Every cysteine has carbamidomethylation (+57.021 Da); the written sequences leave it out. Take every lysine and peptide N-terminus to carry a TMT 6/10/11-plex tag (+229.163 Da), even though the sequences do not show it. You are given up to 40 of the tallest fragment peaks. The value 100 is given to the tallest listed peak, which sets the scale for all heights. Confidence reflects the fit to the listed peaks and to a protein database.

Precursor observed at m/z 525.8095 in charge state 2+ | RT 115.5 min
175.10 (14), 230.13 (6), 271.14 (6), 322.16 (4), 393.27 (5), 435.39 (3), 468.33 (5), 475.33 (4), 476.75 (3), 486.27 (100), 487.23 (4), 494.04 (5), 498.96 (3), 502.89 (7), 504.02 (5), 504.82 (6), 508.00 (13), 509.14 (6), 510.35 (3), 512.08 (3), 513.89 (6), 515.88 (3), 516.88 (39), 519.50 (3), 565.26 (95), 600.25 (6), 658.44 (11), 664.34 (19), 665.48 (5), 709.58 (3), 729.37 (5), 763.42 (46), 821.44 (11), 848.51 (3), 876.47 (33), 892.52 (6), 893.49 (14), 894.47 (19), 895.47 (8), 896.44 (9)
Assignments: 175.10 -> y1, 271.14 -> y2-NH3, 393.27 -> b1, 468.33 -> y4-H2O, 486.27 -> y4, 487.23 -> y4 isotope, 516.88 -> parent-H2O²⁺, 565.26 -> b3, 658.44 -> y6, 664.34 -> b4, 665.48 -> b4 isotope, 763.42 -> b5, 848.51 -> a6, 876.47 -> b6
Peptide candidates: {"YGDVVLR": "secure"}
Calculated monoisotopic mass: 1049.6072 Da
Mass error: -2.7 ppm
Explained intensity: 70%
Bonds covered: 5 of 6
Order not shown by the fragments: G2-D3

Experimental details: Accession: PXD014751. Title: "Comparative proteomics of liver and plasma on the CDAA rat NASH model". The origin of the sample is Rattus norvegicus. Sample details: strain: Han Wistar (RjHan:WI); time: 12 weeks on diet; diet: CDAA and CSAA animals mixed in one TMT plex. Cleaved with trypsin. MS instrument: Orbitrap Fusion Lumos | fragmentation: CID. Fragment masses are of low resolution, good to about 0.5 m/z.